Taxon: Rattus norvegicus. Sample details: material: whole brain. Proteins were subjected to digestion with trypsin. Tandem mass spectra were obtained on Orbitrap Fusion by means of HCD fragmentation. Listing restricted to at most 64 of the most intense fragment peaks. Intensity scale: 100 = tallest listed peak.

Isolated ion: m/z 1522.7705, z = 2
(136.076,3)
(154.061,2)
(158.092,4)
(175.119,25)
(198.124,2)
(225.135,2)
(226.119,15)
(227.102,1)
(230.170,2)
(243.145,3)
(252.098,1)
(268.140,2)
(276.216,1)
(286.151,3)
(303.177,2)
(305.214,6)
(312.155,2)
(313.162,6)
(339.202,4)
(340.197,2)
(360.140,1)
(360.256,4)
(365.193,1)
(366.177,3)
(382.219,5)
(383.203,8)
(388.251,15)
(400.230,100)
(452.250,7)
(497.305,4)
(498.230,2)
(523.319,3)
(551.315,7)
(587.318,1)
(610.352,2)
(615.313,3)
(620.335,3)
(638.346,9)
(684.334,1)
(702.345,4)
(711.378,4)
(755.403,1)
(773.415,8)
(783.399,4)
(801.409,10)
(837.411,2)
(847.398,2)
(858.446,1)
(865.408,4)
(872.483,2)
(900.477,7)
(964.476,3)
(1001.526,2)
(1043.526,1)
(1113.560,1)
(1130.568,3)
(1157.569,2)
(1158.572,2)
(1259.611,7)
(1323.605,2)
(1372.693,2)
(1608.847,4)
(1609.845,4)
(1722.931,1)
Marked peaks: 175.119 [y_1 +R], 303.177 [y_2 +Q], 400.230 [y_3 +P], 711.378 [y_6 +PVD], 858.446 [y_7 +F], 1043.526 [y_9 +AN], 1157.569 [y_10 +N], 1608.847 [y_14], 452.250 [b_1 +[+304.2071]-M[+15.9949]], 615.313 [b_2 +Y], 702.345 [b_3 +S], 865.408 [b_4 +Y], 964.476 [b_5 +V], 1323.605 [b_8 +TEE], 158.092 [y_1-NH3], 286.151 [y_2-NH3], 382.219 [y_3-H2O], 383.203 [y_3-NH3], 498.230 [y_4-NH3], 551.315 [b_2-CH4SO], 638.346 [b_3-CH4SO], 684.334 [b_3-H2O], 801.409 [b_4-CH4SO], 847.398 [b_4-H2O], 900.477 [b_5-CH4SO], 1001.526 [b_6-CH4SO], 1130.568 [b_7-CH4SO], 1259.611 [b_8-CH4SO], 1372.693 [b_9-CH4SO], 587.318 [a_2], 837.411 [a_4], 198.124 [internal-PQ-CO], 226.119 [internal-PQ], 312.155 [internal-PVD], 339.202 [internal-LPQ], 360.140 [internal-TEE], 136.076 [imm Y], 305.214 [cleaved tag], 1158.572 [y_10 isotope], 1609.845 [y_14 isotope]
Best candidate: [+304.2071]-M[+15.9949]YSYVTEELPQLINANFPVDPQR [99%]
Formula: C131[13C]7H211N31[15N]2O42S; Precursor mass error: -0.7 ppm; Intensity explained: 78%; Bonds covered: 14 of 22; From protein: S-formylglutathione hydrolase (Esd, B0BNE5); Location: 120-142; Species: Rattus norvegicus; Observed mass: 3043.526 Da; Order not fixed by the main ion series: T6-E8, P10-I13, A15-N16, P18-D20